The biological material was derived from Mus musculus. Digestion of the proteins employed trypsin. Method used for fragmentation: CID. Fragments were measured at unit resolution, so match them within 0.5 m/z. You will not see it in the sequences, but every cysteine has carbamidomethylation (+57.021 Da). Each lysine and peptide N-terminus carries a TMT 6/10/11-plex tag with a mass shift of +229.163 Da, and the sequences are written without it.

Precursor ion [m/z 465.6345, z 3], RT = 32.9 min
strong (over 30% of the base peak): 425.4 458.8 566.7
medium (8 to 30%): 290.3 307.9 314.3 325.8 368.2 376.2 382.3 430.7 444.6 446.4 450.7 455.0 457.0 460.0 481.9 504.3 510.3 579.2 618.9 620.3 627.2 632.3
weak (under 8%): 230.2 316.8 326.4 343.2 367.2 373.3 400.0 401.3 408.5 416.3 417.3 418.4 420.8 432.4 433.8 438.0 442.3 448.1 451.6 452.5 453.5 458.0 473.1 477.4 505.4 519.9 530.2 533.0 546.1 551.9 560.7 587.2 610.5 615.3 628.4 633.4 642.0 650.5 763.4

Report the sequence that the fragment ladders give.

The precursor has m/z 465.6345 and charge 3+, which gives a neutral mass of 1393.882 Da.

The y series is read from the C-terminus and starts from water plus a proton (19.018):
y1 376.2: +357.2 = K(+229.16)
y2 504.3: +128.1 = Q
y3 632.3: +128.0 = Q
Interval from the last y ion to the full peptide (MH+): 762.6 = a gap that this step does not resolve

b series, read from the N-terminus, starting from a proton (1.007):
b1 343.2: +342.2 = L/I with the terminal +229.16
b2 442.3: +99.1 = V
b3 579.2: +136.9 = H
b4 650.5: +71.3 = A
b5 763.4: +112.9 = L/I
Delta mass, final b ion to full peptide (MH+ minus water): 613.5 = a gap that this step does not resolve

Peptide match LVHAIQQK; calc. mass 1393.881 Da. These steps cannot tell L from I.

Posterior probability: 99%
Matched peaks:
- 376.2: y1 +K
- 504.3: y2 +Q
- 632.3: y3 +Q
- 343.2: b1 +L
- 442.3: b2 +V
- 579.2: b3 +H
- 290.3: b3^2
- 650.5: b4 +A
- 325.8: b4^2
- 763.4: b5 +I
- 382.3: b5^2
- 446.4: b6^2 +Q
- 510.3: b7^2 +Q
- 505.4: y2+i
- 633.4: y3+i